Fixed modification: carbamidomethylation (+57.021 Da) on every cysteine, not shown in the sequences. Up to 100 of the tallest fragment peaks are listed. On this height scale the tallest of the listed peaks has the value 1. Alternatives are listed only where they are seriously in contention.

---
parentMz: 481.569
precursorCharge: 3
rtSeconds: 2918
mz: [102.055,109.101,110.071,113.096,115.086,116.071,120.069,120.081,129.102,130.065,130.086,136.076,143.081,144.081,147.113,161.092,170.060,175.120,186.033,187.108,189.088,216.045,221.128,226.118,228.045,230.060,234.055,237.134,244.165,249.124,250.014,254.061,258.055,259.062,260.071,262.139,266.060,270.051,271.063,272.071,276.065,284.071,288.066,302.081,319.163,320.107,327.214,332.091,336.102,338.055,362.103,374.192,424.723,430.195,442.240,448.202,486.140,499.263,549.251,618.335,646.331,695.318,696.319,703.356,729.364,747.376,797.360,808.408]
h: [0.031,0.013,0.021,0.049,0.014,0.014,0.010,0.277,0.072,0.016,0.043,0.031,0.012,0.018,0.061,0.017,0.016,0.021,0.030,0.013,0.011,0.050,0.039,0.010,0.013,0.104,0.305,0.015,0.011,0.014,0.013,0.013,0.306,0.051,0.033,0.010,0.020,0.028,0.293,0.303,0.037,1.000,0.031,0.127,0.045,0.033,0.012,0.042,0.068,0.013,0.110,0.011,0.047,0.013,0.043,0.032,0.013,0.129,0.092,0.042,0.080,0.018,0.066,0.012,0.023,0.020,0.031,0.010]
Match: RAVDGFTFTEGDK
Probability: 99%
Theoretical neutral mass: 1441.6838 Da
Intensity explained: 25%
Protein match: Neural cell adhesion molecule 2 (NCAM2, O15394)
Organism: Homo sapiens
Measured neutral mass: 1441.685 Da
Order not shown by the fragments: R1-V3
Peak assignments: 120.081 immonium F, 499.263 b(5), 549.251 y(5), 646.331 b(6), 129.102 y(1)-H2O, 696.319 y(6), 147.113 y(1), 319.163 y(3), 130.086 y(1)-NH3, 442.240 b(4), 618.335 a(6), 448.202 y(4), 102.055 immonium E, 797.360 y(7), 729.364 b(7)-H2O, 747.376 b(7), 430.195 y(4)-H2O, 327.214 b(3), 374.192 b(7)²⁺, 262.139 y(2)

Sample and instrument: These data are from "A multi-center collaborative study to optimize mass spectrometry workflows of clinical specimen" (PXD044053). The sample was taken from Homo sapiens. Pooled plasma or CSF digested with lab-specific protocols (in-gel, in-solution, SP3, PreOmics kits; trypsin or LysC-trypsin), iRT peptides spiked; nano/micro-flow LC on Orbitrap (Exploris, Q Exactive HF/HF-X) or timsTOF, DDA and DIA, ten replicates per setup. Digested with trypsin. MS/MS fragmentation: HCD.